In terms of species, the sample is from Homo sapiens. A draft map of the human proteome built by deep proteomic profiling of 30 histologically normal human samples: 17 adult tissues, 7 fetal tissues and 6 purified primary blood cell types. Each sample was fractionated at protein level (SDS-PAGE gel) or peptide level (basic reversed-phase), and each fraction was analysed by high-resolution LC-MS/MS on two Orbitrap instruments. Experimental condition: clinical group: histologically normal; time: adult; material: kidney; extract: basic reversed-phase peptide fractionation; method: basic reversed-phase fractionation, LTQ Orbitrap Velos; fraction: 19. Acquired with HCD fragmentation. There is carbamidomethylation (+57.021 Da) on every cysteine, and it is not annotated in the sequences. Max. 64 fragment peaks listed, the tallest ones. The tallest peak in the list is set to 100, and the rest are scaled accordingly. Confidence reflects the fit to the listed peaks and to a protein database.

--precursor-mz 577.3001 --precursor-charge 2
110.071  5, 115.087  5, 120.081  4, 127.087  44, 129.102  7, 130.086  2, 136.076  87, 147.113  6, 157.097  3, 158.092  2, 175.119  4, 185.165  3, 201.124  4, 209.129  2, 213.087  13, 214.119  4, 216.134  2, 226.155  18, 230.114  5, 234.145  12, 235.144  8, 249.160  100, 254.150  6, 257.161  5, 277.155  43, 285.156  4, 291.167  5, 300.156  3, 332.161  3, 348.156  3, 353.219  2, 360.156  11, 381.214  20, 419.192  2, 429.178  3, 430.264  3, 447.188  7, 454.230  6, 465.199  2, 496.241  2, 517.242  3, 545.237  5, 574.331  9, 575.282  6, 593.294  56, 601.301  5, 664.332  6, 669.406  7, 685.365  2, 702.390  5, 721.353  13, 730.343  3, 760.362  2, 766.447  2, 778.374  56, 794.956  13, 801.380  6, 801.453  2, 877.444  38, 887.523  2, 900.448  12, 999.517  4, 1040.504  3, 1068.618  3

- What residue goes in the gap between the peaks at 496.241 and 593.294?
  The gap is 97.053, which matches proline (P), residue mass 97.053.

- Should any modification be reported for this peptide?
  No.

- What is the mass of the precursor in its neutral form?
  By the relation M = (m/z − 1.00728) × 2, M is 1152.586 Da.

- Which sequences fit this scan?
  {"LYVGGAPDFSK": "99%"}

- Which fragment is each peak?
  147.11	y1
234.15	y2
381.21	y3
496.24	y4
593.29	y5
664.33	y6
721.35	y7
778.37	y8
877.44	y9
1040.50	y10
277.16	b2
129.10	y1-H2O
130.09	y1-NH3
216.13	y2-H2O
575.28	y5-H2O
760.36	y8-H2O
249.16	a2
157.10	internal VG
213.09	internal PD
214.12	internal VGG
285.16	internal VGGA
360.16	internal PDF
447.19	internal PDFS
120.08	immonium F
136.08	immonium Y

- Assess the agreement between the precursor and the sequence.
  From the calculated m/z, 577.2980, an error of +3.6 ppm follows.

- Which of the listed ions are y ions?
  y1, y2, y3, y4, y5, y6, y7, y8, y9 and y10.

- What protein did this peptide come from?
  Agrin (AGRN, O00468), residues 1767 to 1777.

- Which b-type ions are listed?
  b2.